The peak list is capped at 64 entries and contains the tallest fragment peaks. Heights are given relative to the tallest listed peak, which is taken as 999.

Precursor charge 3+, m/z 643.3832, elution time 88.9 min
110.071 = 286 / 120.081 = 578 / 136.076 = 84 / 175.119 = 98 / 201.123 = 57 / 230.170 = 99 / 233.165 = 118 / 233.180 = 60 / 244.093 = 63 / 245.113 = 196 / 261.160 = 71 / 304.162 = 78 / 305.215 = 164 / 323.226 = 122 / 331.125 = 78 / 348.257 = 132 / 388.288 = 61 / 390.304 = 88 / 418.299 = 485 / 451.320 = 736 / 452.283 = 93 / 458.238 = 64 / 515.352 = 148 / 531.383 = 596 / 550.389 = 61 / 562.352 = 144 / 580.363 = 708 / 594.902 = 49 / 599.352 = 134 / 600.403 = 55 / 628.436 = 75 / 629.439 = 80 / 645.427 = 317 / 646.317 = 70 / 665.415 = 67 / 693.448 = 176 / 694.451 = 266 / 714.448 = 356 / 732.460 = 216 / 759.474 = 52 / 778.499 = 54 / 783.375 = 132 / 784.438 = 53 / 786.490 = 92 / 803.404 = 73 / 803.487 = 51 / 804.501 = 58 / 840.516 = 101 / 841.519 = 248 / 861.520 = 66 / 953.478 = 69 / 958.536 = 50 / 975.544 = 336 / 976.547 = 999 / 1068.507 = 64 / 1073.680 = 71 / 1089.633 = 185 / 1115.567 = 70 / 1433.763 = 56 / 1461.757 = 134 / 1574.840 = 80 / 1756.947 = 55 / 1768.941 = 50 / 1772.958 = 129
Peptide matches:
  [TMTpro]-LINSAGDIFLEK[TMTpro]: 0.99
Mods: a TMTpro tag on the N-terminus and a TMTpro tag on K12; Molecular formula: C76[13C]14H148N16[15N]4O25; Monoisotopic mass: 1927.1276 Da; Mass error: +0.1 ppm; Matched intensity: 50%; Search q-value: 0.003; Taxon: Rattus norvegicus; Precursor neutral mass: 1927.128 Da
Assigned peaks:
y1: 451.320
y2: 580.363
b2: 531.383
Imm-F: 120.081
b1: 418.299
b4-H2O: 714.448
b7: 975.544
b3: 645.427
b4: 732.460
y3: 693.448
whole tag: 305.215
y2-H2O: 562.352
int. IF-CO: 233.165
y4: 840.516
a1: 390.304
int. SAGD: 331.125
int. IF: 261.160
int. AGD: 244.093

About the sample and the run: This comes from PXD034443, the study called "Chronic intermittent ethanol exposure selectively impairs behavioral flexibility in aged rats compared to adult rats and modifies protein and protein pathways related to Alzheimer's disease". Species of origin: Rattus norvegicus. Conditions of this sample: material: hippocampus; time: aged (70 weeks old at start); tmt mix: ethanol gavage and water gavage rats; fraction: 9. Digestion enzyme: trypsin. The data come from Q Exactive HF.